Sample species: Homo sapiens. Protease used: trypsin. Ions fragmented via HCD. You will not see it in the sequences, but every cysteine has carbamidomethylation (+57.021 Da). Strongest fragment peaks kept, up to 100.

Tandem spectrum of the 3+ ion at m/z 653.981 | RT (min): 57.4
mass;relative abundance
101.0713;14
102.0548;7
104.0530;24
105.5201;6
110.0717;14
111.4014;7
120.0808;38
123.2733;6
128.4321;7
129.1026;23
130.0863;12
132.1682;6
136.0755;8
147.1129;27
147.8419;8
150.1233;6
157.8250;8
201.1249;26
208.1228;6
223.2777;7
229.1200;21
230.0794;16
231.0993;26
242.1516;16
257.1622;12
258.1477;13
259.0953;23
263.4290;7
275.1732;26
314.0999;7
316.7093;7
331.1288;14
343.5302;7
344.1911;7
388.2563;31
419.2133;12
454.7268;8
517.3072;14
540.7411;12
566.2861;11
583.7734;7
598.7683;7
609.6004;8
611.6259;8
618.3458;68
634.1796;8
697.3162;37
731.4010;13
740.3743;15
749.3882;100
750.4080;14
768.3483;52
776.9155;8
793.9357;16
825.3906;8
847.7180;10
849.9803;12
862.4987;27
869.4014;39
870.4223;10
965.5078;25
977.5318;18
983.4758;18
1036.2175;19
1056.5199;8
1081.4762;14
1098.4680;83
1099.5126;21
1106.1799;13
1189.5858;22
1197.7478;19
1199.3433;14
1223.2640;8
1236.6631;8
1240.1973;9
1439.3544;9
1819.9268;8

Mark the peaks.
749.39 -> y6 | 1098.47 -> b9 | 618.35 -> y5 | 768.35 -> b6 | 869.40 -> b7 | 120.08 -> imm(F) | 697.32 -> b5 | 388.26 -> y3 | 147.11 -> y1 | 201.12 -> int DL-CO | 275.17 -> y2 | 231.10 -> int TE | 104.05 -> imm(M) | 129.10 -> y1-H2O | 229.12 -> int DL | 242.15 -> int LQ | 230.08 -> int ND | 517.31 -> y4 | 101.07 -> imm(Q) | 258.15 -> y2-NH3 | 540.74 -> b9-H2O++ | 257.16 -> y2-H2O | 130.09 -> y1-NH3 | 102.05 -> imm(E)

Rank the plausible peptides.
DFRFMATNDLMTELQK
Certainty: 0.99
Not ruled out: none close

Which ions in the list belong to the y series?
y1, y2, y3, y4, y5 and y6.

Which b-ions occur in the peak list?
b5, b6, b7 and b9.

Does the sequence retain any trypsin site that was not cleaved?
1 in total, after R3.

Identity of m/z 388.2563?
The peak at m/z 388.2563 is assigned to y3, which represents the last 3 residues (LQK), charge 1+.